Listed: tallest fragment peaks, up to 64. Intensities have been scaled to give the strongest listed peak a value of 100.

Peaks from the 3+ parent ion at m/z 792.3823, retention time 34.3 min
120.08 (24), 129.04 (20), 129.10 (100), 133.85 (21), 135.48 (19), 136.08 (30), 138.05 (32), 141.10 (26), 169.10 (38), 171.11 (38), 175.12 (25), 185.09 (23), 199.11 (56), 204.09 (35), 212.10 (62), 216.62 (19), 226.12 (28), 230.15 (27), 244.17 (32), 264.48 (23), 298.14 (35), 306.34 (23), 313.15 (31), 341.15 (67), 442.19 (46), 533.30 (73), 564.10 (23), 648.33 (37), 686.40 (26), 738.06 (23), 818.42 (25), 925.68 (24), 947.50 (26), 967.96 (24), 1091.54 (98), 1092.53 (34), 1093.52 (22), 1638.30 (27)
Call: TPNEPAESGTATKGSEAVDSTLGR (90%)
Mods: none | Intensity explained: 38% | Observed mass: 2374.125 Da | Order taken from the database: T1-P2, P5-K13, G14-V18, S20-G23
Peak annotations: 171.11 a2 | 175.12 y1 | 199.11 b2 | 298.14 internal EPA | 313.15 b3 | 341.15 internal PNE | 442.19 b4 | 533.30 y5 | 648.33 y6 | 1091.54 y11

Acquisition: Proteins were cut into peptides with trypsin. The data come from Q Exactive HF.